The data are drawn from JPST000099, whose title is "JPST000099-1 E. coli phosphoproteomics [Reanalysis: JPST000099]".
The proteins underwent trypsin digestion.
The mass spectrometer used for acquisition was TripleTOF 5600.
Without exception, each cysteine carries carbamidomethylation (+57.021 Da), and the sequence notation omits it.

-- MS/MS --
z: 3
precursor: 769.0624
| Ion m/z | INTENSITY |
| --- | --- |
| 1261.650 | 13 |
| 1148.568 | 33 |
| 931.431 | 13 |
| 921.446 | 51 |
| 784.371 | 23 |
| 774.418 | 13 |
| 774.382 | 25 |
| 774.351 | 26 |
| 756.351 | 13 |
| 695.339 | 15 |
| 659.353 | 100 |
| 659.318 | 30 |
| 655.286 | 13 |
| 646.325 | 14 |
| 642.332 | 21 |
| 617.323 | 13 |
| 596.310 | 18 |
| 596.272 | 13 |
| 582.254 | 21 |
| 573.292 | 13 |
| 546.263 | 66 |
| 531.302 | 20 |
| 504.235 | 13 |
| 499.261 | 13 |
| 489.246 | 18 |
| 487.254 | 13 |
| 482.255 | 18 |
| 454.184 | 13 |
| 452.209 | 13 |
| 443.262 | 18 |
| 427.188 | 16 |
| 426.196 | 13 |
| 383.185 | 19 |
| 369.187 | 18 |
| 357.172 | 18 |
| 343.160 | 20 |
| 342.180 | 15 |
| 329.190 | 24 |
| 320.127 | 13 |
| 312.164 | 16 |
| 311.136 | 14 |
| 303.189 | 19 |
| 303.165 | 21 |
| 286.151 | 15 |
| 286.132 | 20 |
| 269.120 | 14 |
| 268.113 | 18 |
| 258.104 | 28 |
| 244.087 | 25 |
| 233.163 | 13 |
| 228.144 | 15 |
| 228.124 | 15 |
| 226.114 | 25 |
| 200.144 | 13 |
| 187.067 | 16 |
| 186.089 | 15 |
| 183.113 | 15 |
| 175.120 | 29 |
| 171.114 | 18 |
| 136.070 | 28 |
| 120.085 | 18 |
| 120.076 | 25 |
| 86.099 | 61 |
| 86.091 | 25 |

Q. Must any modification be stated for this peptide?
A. No, there is none to report.

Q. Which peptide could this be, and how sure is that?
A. LGGEVADAAFIINLFDLGGEQR - high, 99%

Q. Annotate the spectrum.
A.
m/z 175.120: y1
m/z 489.246: y4
m/z 546.263: y5
m/z 659.353: y6
m/z 774.382: y7
m/z 921.446: y8
m/z 1148.568: y10
m/z 1261.650: y11
m/z 171.114: b2
m/z 357.172: b4
m/z 784.371: b9
m/z 286.151: y2-17
m/z 642.332: y6-17
m/z 756.351: y7-18
m/z 695.339: b8-18
m/z 343.160: int GGEV
m/z 86.099: immonium L/I

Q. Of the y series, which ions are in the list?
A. y1, y4, y5, y6, y7, y8, y10 and y11.

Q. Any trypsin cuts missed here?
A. None.